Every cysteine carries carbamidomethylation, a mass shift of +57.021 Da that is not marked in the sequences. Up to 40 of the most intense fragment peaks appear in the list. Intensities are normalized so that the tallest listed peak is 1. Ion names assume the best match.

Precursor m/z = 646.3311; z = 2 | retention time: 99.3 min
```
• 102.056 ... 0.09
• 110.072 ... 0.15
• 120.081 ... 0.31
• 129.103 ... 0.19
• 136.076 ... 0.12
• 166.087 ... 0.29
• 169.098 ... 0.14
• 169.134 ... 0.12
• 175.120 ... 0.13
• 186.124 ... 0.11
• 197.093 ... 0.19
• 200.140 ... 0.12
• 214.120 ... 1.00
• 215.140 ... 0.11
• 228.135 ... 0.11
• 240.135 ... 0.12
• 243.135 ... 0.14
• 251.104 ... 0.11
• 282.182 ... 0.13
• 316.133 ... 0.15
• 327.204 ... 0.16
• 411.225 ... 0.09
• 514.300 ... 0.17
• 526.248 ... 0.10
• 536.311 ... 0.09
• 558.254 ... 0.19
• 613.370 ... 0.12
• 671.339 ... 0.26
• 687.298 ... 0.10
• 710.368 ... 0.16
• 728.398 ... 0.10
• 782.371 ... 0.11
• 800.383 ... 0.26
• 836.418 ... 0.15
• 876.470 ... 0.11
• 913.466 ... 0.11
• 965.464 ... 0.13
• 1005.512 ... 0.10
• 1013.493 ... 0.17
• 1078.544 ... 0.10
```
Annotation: Imm-E at 102.056 | Imm-F at 120.081 | y(1) at 166.087 | a(2) at 186.124 | b(2)-NH3 at 197.093 | internal-NL-CO at 200.140 | b(2) at 214.120 | internal-LE-CO at 215.140 | internal-NL at 228.135 | internal-LE at 243.135 | b(3) at 327.204 | y(4) at 536.311 | y(7) at 836.418 | y(8) at 965.464 | b(9) at 1013.493 | y(9) at 1078.544
Ranked matches:
#1 VNLEGDQKELF (prob. 0.99)
Elemental formula: C57H90N14O20 | Theoretical neutral mass: 1290.6456 Da | Cleavages seen: 6 of 10 | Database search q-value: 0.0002 | Protein match: 10 kDa heat shock protein, mitochondrial (Dmel\CG11267, Q9VU35) | Organism: Drosophila melanogaster | Stretches of unproven order: V1-N2, G5-Q7, K8-E9

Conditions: Sampled organism(s): Drosophila melanogaster. The proteins had been digested by trypsin. Tandem mass spectra were obtained by HCD.